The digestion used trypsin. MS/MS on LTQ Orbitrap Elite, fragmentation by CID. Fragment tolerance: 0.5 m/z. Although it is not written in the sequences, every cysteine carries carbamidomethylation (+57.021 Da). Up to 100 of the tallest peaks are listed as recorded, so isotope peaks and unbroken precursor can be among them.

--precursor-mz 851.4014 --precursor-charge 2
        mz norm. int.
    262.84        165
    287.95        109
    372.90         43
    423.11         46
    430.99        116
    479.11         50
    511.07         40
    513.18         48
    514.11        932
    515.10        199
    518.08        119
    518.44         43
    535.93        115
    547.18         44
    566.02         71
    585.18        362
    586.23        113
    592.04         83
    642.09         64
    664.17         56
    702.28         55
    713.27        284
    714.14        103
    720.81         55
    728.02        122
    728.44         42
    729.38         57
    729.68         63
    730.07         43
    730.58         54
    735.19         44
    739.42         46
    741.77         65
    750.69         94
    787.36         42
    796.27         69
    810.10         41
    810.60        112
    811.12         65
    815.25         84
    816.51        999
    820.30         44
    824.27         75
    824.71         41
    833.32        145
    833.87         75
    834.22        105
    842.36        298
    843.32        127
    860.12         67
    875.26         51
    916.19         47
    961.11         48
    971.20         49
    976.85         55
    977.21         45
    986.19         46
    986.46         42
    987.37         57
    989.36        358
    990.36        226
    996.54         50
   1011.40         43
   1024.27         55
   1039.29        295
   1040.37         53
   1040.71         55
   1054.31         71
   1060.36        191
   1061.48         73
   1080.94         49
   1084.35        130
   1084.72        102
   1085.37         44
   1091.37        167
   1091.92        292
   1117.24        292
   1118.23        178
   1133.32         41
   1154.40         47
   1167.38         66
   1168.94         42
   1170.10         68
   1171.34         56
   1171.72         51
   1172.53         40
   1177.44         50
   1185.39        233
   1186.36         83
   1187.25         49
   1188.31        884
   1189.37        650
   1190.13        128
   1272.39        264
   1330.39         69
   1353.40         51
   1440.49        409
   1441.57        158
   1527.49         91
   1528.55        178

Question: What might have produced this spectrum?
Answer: AMFYEAFEQAPEIR
Probability: 0.99

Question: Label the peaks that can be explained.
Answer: 287.95 [y2]; 513.18 [b4]; 514.11 [y4]; 515.10 [y4 isotope]; 585.18 [y5]; 586.23 [y5 isotope]; 642.09 [b5]; 713.27 [y6 or b6]; 750.69 [y12++]; 824.27 [y7-H2O]; 860.12 [b7]; 989.36 [y8]; 990.36 [y8 isotope]; 1060.36 [y9]; 1061.48 [y9 isotope]; 1117.24 [b9]; 1118.23 [b9 isotope]; 1188.31 [b10]; 1527.49 [b13]